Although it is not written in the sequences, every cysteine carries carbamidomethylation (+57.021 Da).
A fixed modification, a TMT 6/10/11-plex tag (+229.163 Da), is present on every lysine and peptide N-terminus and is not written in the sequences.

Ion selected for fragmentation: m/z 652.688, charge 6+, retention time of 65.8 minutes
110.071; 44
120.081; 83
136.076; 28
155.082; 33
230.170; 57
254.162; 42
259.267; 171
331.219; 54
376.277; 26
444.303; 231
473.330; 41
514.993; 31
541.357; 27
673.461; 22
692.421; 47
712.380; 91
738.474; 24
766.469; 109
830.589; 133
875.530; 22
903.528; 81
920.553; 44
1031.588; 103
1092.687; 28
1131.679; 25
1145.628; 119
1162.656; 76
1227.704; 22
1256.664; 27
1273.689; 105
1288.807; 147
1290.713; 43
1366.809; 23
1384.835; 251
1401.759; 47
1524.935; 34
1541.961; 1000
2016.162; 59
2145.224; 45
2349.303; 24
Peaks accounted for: imm H 110.071; imm F 120.081; imm Y 136.076; int. PG 155.082; cleaved tag 230.170; int. PR 254.162; b1 331.219; y1 376.277; b2 444.303; y2 473.330; b3 541.357; int. PRPVFD 712.380; a5 738.474; b5 766.469; y3 830.589; a6 875.530; b6 903.528; b7 1031.588; y5 1092.687; b8 1145.628; b9-17 1256.664; b9 1273.689; y7 1288.807; b10 1401.759; y9-17 1524.935; y9 1541.961; y13-64 2016.162; y14-64 2145.224; y16-64 2349.303
Rank 1: TLPPQHQNQQPGFEYLM(+15.99)DPRPVFDKPK
Confidence: near certain, 98%
Could also be: none close
Mods: oxidation on M17
Cleavages seen: 15 of 26
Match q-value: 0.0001
Protein: Uncharacterized oxidoreductase YhxC (yhxC, P40397)
Precursor neutral mass: 3910.084 Da
Residues whose order the peaks leave open: P4-Q5, P11-D18, P19-R20, P21-V22, F23-D24

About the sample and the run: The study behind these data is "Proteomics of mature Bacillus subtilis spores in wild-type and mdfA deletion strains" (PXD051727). The sample analysed here came from Bacillus subtilis PY79. Conditions of this sample: strain: PY79; material: mature spores; extract: high pH reversed-phase peptide fraction; fraction: 6. Digestion enzyme: trypsin. The experiment used Orbitrap Fusion as its mass spectrometer.